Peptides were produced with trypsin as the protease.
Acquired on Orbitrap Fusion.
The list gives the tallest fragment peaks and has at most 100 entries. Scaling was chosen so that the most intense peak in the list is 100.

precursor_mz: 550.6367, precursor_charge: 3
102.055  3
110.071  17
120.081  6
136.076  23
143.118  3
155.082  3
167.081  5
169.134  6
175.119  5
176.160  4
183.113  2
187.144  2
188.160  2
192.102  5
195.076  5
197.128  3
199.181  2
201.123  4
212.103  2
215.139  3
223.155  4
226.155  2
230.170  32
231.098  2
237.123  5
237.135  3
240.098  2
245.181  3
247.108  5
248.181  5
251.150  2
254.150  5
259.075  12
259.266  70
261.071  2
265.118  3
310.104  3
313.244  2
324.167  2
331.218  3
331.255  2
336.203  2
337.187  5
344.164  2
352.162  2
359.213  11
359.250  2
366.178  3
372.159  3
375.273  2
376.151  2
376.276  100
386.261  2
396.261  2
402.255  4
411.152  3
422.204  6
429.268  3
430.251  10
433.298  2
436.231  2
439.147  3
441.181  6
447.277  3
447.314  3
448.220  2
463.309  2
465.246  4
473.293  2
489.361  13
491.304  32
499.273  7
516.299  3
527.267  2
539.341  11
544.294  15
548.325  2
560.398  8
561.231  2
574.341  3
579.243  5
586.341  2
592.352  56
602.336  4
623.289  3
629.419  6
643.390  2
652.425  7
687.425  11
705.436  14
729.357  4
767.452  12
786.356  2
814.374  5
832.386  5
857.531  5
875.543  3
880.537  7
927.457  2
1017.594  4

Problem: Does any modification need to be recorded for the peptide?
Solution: Yes, the peptide bears a TMT 6/10/11-plex tag on K13.

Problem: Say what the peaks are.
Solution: 376.276 y1+ | 491.304 y2+ | 592.352 y3+ | 705.436 y4+ | 875.543 y6+ | 265.118 b2+ | 579.243 b5+ | 832.386 b8+ | 359.250 y1-NH3+ | 473.293 y2-H2O+ | 574.341 y3-H2O+ | 687.425 y4-H2O+ | 857.531 y6-H2O+ | 429.268 y6-H2O++ | 247.108 b2-H2O+ | 376.151 b3-H2O+ | 561.231 b5-H2O+ | 814.374 b8-H2O+ | 927.457 b9-H2O+ | 237.123 a2+ | 254.150 int(GPV) | 102.055 imm E | 136.076 imm Y | 230.170 intact tag

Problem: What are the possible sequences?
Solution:
- YTEQGPVGLLTDK[TMT6plex] (confident, 99%)

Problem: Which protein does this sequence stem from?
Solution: FMN-dependent NADH:quinone oxidoreductase 2 (azoR2, O32224), residues 127 to 139.

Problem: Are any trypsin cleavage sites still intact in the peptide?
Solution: It has none.

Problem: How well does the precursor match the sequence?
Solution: Calculated m/z 550.6364 implies an error of +0.5 ppm.

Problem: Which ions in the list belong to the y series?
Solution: y1, y2, y3, y4 and y6.